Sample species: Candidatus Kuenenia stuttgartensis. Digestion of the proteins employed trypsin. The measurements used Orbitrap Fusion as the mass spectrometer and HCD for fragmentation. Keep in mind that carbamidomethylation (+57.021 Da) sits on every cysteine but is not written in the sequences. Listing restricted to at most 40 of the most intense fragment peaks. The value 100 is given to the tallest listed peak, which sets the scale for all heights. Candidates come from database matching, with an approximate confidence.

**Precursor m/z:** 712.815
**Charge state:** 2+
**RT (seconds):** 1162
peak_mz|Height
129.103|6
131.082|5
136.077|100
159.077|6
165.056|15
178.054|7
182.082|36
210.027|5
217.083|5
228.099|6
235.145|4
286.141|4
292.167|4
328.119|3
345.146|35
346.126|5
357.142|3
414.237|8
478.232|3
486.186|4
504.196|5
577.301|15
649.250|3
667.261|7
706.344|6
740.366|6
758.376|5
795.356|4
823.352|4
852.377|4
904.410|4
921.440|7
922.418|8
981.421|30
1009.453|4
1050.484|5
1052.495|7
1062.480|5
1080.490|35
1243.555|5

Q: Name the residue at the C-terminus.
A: Y, tyrosine.

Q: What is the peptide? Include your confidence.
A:
- ASSEEYKGEVYY, 99%

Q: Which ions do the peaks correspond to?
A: {"136.077": "imm(Y)", "182.082": "y1", "345.146": "y2", "1080.490": "b10", "981.421": "b9", "414.237": "internal KGEV", "921.440": "y7", "667.261": "b6", "1052.495": "a10", "159.077": "b2", "740.366": "y6-H2O", "228.099": "b3-H2O", "758.376": "y6", "131.082": "a2", "217.083": "internal SE", "1062.480": "b10-H2O", "346.126": "internal SEE", "504.196": "b5", "1243.555": "b11", "1050.484": "y8", "795.356": "b7", "292.167": "internal YK", "852.377": "b8", "904.410": "y7-NH3", "286.141": "internal GEV", "486.186": "b5-H2O", "649.250": "b6-H2O", "357.142": "b4-H2O", "478.232": "internal EYKG"}

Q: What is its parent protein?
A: Exported protein (KsCSTR_31820, A0A6G7GSY7, Kuenenia stuttgartiensis), residues 77 to 88.